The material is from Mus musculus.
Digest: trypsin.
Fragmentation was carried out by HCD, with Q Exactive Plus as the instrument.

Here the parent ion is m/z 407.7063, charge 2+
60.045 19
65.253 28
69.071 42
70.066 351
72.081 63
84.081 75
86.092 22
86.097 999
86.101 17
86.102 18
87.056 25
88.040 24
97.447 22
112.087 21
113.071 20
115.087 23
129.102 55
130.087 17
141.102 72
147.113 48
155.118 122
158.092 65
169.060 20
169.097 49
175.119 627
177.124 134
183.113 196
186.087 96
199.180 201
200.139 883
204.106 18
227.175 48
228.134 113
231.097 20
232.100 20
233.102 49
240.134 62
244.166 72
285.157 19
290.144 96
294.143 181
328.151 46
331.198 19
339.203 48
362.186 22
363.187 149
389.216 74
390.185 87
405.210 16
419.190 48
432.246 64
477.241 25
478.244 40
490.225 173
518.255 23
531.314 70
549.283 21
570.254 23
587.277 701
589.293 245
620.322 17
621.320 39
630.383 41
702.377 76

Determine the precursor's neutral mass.
M = (m/z − 1.00728) × 2 = 813.398 Da.

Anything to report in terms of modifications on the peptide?
Nope.

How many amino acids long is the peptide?
The peptide is 7 residues long.

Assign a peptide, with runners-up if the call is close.
1) NLPAEDR: high

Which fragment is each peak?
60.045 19 ?
65.253 28 ?
69.071 42 ?
70.066 351 P immonium
72.081 63 ?
84.081 75 ?
86.092 22 ?
86.097 999 L/I immonium
86.101 17 ?
86.102 18 ?
87.056 25 a1
88.040 24 D immonium
97.447 22 ?
112.087 21 R-NH3 immonium
113.071 20 ?
115.087 23 ?
129.102 55 ?
130.087 17 ?
141.102 72 int(PA-CO)
147.113 48 ?
155.118 122 ?
158.092 65 y1-NH3
169.060 20 ?
169.097 49 int(PA)
175.119 627 y1
177.124 134 ?
183.113 196 ?
186.087 96 ?
199.180 201 ?
200.139 883 a2
204.106 18 ?
227.175 48 ?
228.134 113 b2
231.097 20 ?
232.100 20 ?
233.102 49 ?
240.134 62 ?
244.166 72 ?
285.157 19 ?
290.144 96 y2
294.143 181 y5++
328.151 46 ?
331.198 19 ?
339.203 48 ?
362.186 22 ?
363.187 149 ?
389.216 74 ?
390.185 87 ?
405.210 16 ?
419.190 48 y3
432.246 64 ?
477.241 25 ?
478.244 40 ?
490.225 173 y4
518.255 23 ?
531.314 70 ?
549.283 21 ?
570.254 23 y5-NH3
587.277 701 y5
589.293 245 ?
620.322 17 ?
621.320 39 ?
630.383 41 ?
702.377 76 ?

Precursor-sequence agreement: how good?
The calculated m/z equals 407.7063; accordingly, the error equals 0.0 ppm.

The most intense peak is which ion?
Assignment for m/z 86.097: L/I immonium, i.e. the immonium ion of leucine or isoleucine.

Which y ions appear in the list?
y1, y2, y3, y4 and y5.